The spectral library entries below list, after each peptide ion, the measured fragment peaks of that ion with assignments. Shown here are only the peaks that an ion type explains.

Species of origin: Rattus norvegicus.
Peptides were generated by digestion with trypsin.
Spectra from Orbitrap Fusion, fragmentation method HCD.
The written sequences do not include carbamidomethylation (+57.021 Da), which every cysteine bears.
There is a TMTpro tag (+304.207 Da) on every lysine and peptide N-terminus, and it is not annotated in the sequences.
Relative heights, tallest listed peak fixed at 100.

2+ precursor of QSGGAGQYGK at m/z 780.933
(433.273, 100) (b1)
(508.341, 73) (y2)
(890.464, 50) (b7)
(671.404, 47) (y3)
(305.214, 44) (whole tag)
(451.320, 40) (y1)
(405.278, 36) (a1)
(705.385, 33) (b5)
(856.484, 28) (y5)
(520.305, 27) (b2)
(634.348, 25) (b4)
(1128.599, 22) (y9)
(762.406, 21) (b6)
(577.326, 21) (b3)
(677.390, 18) (a5)
(1053.526, 16) (b8)
(1041.566, 13) (y8)
(862.469, 13) (a7)
(492.310, 12) (a2)
(984.551, 10) (y7)
(927.527, 8) (y6)
(186.087, 7) (internal GQ)
(799.468, 6) (y4)
(502.296, 6) (b2-H2O)
(1110.555, 5) (b9)
P(correct): 99%

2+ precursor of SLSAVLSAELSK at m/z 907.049
(451.320, 100) (y1)
(305.214, 48) (whole tag)
(663.399, 47) (b4)
(762.468, 44) (b5)
(538.352, 37) (y2)
(392.246, 28) (b1)
(592.363, 25) (b3)
(505.330, 21) (b2)
(875.550, 21) (b6)
(734.472, 19) (a5)
(651.435, 15) (y3)
(1051.630, 13) (y7)
(645.388, 13) (b4-H2O)
(938.547, 12) (y6)
(851.515, 11) (y5)
(635.404, 11) (a4)
(1162.660, 10) (b9)
(574.351, 9) (b3-H2O)
(962.582, 7) (b7)
(780.478, 7) (y4)
(1308.762, 6) (y10)
P(correct): 99%

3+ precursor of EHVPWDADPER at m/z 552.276
(401.214, 100) (y3)
(434.257, 75) (b1)
(571.316, 55) (b2)
(175.119, 30) (y1)
(543.321, 25) (a2)
(256.144, 17) (internal PW-CO)
(286.161, 16) (b2^2+)
(702.305, 14) (y6)
(284.139, 10) (internal PW)
(888.384, 10) (y7)
(587.278, 10) (y5)
(159.092, 10) (imm W)
(642.389, 9) (a3)
(406.262, 9) (a1)
(384.188, 9) (y3-NH3)
(399.166, 8) (internal PWD)
(985.437, 6) (y8)
(670.384, 6) (b3)
(227.103, 5) (internal PE)
(305.214, 4) (whole tag)
(383.203, 4) (y3-H2O)
(585.230, 4) (internal PWDAD)
(199.108, 3) (internal PE-CO)
(158.092, 2) (y1-NH3)
(493.222, 2) (y8^2+)
(499.215, 2) (y4-NH3)
(302.114, 1) (internal WD)
(516.241, 1) (y4)
(470.203, 1) (internal PWDA)
(488.177, 1) (internal WDAD)
(287.135, 1) (y2-NH3)
(157.108, 1) (y1-H2O)
P(correct): 99%